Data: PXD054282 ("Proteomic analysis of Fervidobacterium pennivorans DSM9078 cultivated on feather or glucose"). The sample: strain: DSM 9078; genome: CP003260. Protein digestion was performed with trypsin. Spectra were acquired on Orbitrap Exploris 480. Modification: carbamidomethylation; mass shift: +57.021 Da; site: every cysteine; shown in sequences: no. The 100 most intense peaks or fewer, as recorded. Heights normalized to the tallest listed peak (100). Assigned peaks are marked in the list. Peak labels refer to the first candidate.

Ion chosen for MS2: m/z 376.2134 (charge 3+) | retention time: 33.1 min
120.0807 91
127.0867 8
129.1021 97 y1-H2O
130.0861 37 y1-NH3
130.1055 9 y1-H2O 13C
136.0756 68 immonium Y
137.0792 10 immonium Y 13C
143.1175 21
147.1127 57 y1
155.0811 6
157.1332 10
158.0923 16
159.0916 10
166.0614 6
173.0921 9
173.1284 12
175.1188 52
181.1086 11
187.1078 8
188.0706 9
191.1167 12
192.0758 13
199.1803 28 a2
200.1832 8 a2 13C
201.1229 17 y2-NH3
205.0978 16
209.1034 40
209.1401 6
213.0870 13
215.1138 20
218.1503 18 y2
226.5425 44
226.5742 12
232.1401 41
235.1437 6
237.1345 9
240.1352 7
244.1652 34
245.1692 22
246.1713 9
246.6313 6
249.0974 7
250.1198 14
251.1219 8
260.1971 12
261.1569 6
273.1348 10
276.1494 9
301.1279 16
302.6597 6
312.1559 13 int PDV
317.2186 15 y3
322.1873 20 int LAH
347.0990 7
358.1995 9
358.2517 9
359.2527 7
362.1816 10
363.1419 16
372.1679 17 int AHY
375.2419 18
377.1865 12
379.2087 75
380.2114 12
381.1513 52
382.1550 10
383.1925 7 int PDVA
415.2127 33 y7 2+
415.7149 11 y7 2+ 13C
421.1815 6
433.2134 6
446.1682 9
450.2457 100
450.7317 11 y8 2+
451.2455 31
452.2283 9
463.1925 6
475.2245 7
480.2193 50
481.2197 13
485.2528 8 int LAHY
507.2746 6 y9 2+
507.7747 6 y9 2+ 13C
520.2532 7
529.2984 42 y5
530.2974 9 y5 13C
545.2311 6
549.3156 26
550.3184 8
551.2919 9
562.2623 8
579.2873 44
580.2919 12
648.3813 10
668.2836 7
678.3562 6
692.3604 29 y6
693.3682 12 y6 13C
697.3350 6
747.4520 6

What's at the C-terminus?
Lysine [K].

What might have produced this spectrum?
LLAHYPDVAK
Posterior probability: 99%
Probably co-isolated: NEHVVVAFGR (3+), giving y1 175.12, y2 232.14, y3 379.21, b3 381.15, y4 450.25, b4 480.22, y5 549.32, b5 579.29, y6 648.38, b6 678.36, y7 747.45